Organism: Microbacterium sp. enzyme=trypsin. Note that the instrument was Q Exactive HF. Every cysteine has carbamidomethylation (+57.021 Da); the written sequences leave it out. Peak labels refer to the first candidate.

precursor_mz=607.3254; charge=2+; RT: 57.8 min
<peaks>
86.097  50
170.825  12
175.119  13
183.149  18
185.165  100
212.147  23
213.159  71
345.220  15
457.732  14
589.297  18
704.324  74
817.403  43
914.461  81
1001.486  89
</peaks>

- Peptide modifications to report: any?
  No modification to report.

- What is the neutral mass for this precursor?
  The expression (m/z − 1.00728) × 2 evaluates to 1212.636 Da.

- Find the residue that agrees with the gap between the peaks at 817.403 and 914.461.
  The gap is 97.058, which matches proline (P), residue mass 97.053.

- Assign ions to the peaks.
  86.097: immonium L/I
175.119: y1
185.165: a2
213.159: b2
345.220: y3
457.732: y8²⁺
589.297: y5
704.324: y6
817.403: y7
914.461: y8
1001.486: y9

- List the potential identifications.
  VLSPIDEDAVR
How sure: confident, 99%

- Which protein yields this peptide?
  Hydantoinase/oxoprolinase family protein (NMQ05_01575, A0ACD4B727, Microbacterium maritypicum), residues 128 to 138 (not unique: other genes encoding it, 2).